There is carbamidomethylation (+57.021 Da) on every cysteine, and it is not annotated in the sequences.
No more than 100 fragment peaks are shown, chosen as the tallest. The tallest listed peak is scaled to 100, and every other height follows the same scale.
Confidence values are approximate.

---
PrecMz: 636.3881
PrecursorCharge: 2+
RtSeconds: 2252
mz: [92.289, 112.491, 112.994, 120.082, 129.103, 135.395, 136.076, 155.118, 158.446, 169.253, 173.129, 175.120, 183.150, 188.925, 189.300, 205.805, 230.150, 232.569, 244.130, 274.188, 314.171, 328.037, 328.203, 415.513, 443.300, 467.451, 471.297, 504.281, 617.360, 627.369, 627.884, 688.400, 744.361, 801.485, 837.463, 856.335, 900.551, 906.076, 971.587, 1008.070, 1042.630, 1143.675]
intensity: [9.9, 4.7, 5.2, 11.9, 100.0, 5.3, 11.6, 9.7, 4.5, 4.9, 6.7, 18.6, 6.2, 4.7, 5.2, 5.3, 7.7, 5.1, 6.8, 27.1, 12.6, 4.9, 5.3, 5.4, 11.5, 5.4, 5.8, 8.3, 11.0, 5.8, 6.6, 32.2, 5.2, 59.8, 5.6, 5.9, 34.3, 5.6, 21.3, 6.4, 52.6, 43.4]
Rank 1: KTAAVLAITEVR [0.99]
Modified residues: none; Precursor error: +0.6 ppm; Explained intensity: 56%; Bonds covered: 10 of 11; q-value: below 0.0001; Species: Gibberella zeae
Labelled peaks: 175.120 [y_1], 274.188 [y_2], 504.281 [y_4], 617.360 [y_5], 688.400 [y_6], 801.485 [y_7], 900.551 [y_8], 971.587 [y_9], 1042.630 [y_10], 1143.675 [y_11], 230.150 [b_2], 471.297 [b_5], 443.300 [a_5], 627.884 [prec-NH3++], 244.130 [int. TAA]

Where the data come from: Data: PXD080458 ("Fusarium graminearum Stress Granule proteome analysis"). The material is from Fusarium graminearum. Conditions of this sample: extract: stress granule-enriched fraction. Enzyme used for proteolysis: trypsin. Instrument: Q Exactive.